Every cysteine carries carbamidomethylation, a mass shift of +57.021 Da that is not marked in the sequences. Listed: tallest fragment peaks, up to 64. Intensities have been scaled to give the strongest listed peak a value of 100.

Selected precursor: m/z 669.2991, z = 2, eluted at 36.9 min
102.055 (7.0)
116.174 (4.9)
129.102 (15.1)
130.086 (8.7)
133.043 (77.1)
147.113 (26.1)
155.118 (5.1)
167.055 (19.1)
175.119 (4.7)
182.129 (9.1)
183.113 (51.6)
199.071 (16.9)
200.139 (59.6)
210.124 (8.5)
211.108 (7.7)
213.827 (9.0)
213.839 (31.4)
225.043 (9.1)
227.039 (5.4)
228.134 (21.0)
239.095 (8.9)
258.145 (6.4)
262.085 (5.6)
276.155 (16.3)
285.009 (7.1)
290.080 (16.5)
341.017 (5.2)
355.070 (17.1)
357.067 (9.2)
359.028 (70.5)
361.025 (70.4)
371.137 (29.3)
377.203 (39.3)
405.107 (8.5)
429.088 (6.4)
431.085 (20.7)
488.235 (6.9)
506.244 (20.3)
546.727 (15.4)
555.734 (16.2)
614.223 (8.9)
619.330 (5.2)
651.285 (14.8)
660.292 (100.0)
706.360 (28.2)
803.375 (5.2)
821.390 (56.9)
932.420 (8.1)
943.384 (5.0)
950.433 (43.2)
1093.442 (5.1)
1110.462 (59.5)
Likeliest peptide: QVCEDSLETEK
Est. probability: 0.99
Theoretical neutral mass: 1336.5817 Da | Share of listed intensity explained: 65% | Protein's organism: Mus musculus | Neutral mass: 1336.584 Da | Order not fixed by the main ion series: Q1-V2
Fragment matches:
660.29 prec-H2O²⁺
133.04 imm. C(cam)
200.14 a2
1110.46 y9
821.39 y7
950.43 y8
377.20 y3
371.14 b3-NH3
706.36 y6
147.11 y1
228.13 b2
506.24 y4
290.08 int(CE)
276.16 y2
555.73 y9²⁺
546.73 y9-H2O²⁺
129.10 y1-H2O
614.22 b5-H2O
130.09 y1-NH3
210.12 b2-H2O
405.11 int(CED)
932.42 y8-H2O
211.11 b2-NH3
102.06 imm. E
488.24 y4-H2O
258.15 y2-H2O
262.09 int(CE-CO)
803.38 y7-H2O
619.33 y5
1093.44 y9-NH3
943.38 b8-H2O

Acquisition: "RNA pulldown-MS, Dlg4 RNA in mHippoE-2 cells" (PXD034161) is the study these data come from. This sample is of Mus musculus origin. Experimental condition: strain: mHippoE-2; material: hippocampal cell line lysate; extract: RNA pulldown, streptavidin-agarose, biotin elution. For digestion, trypsin was used. Instrument used: Q Exactive HF.